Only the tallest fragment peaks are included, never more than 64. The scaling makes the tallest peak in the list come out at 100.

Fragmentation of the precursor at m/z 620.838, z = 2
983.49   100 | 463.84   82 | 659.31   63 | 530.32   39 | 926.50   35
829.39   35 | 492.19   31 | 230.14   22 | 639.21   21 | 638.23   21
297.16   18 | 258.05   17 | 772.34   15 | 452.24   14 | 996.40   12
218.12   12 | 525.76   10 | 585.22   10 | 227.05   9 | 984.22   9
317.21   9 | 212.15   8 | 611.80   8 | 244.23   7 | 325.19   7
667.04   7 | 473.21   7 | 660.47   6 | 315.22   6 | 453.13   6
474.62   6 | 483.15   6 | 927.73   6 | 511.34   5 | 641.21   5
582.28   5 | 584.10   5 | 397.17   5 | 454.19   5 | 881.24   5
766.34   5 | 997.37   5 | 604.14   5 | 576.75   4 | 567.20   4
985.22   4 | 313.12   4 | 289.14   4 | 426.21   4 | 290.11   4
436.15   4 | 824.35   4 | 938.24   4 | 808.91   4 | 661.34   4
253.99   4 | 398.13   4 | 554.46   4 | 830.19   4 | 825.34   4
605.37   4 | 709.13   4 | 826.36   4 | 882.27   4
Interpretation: EAGGLPLELWR
Probability: 65%
Competing matches: EAGGPLLELWR (5%)
The peaks leave doubt about the order of one residue pair.
Neutral mass: 1239.661 Da
Peak annotations (best match): 926.50 y7; 463.84 y7++; 983.49 y8; 492.19 y8++; 258.05 b3; 315.22 b4; 638.23 b7; 585.22 y4-H2O; 297.16 b4-H2O; 230.14 a3; 611.80 parent-H2O++

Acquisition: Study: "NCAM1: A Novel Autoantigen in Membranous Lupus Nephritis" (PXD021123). The biological material was derived from Homo sapiens. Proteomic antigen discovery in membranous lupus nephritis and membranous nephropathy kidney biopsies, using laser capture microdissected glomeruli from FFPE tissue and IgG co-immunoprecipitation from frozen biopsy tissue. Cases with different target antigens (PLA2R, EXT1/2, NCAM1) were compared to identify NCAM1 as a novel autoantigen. Proteins were subjected to digestion with trypsin. Acquired on Orbitrap Fusion Lumos. Low-resolution MS/MS; allow 0.5 m/z on fragment masses.